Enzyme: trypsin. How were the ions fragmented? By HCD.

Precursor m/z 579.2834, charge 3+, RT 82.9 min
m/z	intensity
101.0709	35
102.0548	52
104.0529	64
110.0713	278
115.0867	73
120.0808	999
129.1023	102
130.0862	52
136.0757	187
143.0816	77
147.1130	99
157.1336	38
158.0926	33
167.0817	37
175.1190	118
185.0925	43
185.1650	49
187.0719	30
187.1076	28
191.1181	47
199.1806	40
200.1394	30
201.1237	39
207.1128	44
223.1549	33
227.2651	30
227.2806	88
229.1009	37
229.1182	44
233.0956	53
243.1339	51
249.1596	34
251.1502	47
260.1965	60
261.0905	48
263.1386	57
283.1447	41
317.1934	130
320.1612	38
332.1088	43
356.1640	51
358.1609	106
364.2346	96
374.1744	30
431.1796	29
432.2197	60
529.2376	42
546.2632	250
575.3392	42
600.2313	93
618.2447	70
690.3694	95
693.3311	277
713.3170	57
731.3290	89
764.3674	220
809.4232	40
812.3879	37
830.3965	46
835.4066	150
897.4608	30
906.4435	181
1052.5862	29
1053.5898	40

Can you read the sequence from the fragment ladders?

The precursor has m/z 579.2834 and charge 3+, which gives a neutral mass of 1734.828 Da.

y series read C-terminus first; origin at water plus a proton (19.018):
y1 175.1190: +156.1012 = R
y3 317.1934: +142.0744 = a mass that would fit A + A
y4 432.2197: +115.0263 = D
y5 546.2632: +114.0435 = N
y6 693.3311: +147.0679 = F
y7 764.3674: +71.0363 = A
y8 835.4066: +71.0392 = A
y9 906.4435: +71.0369 = A
End of the y ladder to MH+: 829.39 = a gap (residues unknown)

The b ions, taken from the N-terminus, build up from a proton (1.007):
b2 261.0905: +260.0832 = a gap that fits E + M (order open)
b3 374.1744: +113.0839 = L/I
b5 618.2447: +244.0703 = a gap that fits D + E, or M(+15.99) + P (order open)
b6 731.3290: +113.0843 = L/I
b7 830.3965: +99.0675 = V

That gives [260.0832 Da]L[244.0703 Da]LVAAAFND[142.0744 Da]R; these steps do not settle the rest. Mass does not tell L from I, so L stands for either.

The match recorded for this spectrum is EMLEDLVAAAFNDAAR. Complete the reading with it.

EM accounts for the 260.0832 gap (calc. 260.083).
ED accounts for the 244.0703 gap (calc. 244.070).
AA accounts for the 142.0744 gap (calc. 142.074).
Its calculated mass is 1734.825 Da, and the precursor gives 1734.828.

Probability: 0.99
What each peak is:
102.0548,a1
104.0529,immonium M
115.0867,internal-AA-CO
120.0808,immonium F
143.0816,internal-AA
158.0926,y1-NH3
175.1190,y1
187.0719,internal-DA
201.1237,internal-DL-CO
229.1182,internal-DL
233.0956,a2
243.1339,internal-LE
261.0905,b2
317.1934,y3
356.1640,b3-H2O
358.1609,internal-LED
374.1744,b3
432.2197,y4
529.2376,y5-NH3
546.2632,y5
600.2313,b5-H2O
618.2447,b5
693.3311,y6
713.3170,b6-H2O
731.3290,b6
764.3674,y7
812.3879,b7-H2O
830.3965,b7
835.4066,y8
906.4435,y9